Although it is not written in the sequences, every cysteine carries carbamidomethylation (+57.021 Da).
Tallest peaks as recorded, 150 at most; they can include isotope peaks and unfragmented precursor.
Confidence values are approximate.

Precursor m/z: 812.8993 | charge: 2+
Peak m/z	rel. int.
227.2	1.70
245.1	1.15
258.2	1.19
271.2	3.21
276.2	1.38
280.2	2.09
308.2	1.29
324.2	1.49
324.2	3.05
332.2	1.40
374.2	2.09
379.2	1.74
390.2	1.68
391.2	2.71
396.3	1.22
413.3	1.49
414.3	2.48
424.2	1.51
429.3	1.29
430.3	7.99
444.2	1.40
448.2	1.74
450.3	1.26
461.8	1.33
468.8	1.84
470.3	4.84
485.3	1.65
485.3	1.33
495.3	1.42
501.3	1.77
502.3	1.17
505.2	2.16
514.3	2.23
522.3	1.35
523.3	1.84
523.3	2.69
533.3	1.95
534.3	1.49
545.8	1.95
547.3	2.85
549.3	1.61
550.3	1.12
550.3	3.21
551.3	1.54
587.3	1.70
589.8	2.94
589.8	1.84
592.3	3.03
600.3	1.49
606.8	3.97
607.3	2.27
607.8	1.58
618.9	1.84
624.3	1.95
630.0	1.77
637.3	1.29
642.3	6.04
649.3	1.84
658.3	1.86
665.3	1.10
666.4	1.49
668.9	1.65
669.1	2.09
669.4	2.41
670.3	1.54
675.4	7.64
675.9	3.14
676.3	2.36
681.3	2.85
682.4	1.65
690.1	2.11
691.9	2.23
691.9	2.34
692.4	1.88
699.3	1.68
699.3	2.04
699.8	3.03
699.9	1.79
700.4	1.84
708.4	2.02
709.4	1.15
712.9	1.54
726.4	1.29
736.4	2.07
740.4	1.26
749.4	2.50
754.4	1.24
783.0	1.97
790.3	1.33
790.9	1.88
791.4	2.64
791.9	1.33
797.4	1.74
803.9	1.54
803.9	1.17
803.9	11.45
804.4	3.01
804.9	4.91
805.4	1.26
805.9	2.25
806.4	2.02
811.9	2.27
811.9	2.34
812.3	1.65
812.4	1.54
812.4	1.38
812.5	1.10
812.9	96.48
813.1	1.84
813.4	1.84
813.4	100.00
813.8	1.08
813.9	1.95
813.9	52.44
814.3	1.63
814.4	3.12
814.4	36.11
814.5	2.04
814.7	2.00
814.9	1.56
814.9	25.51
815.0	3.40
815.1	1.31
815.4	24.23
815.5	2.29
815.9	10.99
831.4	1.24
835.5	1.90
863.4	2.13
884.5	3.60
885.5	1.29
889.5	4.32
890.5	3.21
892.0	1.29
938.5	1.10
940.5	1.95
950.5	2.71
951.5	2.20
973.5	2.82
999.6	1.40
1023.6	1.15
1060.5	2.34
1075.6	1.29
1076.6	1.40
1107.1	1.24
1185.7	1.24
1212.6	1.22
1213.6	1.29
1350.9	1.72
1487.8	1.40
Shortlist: {"EIVAHWVDQVGDEK": "99%"}
Theoretical neutral mass: 1623.7893 Da
Matched intensity: 13%
Cleavages seen: 11 of 13
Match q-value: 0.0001
Protein: Oxysterol-binding protein homolog 2 (OSH2, Q12451)
Protein's organism: Saccharomyces cerevisiae
Marked peaks:
276.2,y2
391.2,y3
448.2,y4
547.3,y5
675.4,y6
790.3,y7
889.5,y8
1075.6,y9
1212.6,y10
606.8,y10 2+
642.3,y11 2+
691.9,y12 2+
413.3,b4
550.3,b5
736.4,b6
835.5,b7
950.5,b8
258.2,y2-H2O
374.2,y3-NH3
430.3,y4-H2O
658.3,y6-NH3
324.2,b3-H2O
1060.5,b9-H2O
522.3,a5
708.4,a6
803.9,precursor-H2O 2+
551.3,b5 isotope

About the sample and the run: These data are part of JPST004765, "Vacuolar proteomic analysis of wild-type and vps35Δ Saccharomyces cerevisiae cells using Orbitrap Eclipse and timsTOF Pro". The sample comes from Saccharomyces cerevisiae. The sample: strain: BY4741; material: isolated vacuoles; genotype: vps35 deletion; time: stationary phase. Protease used: trypsin. Fragments were measured at unit resolution, so match them within 0.5 m/z.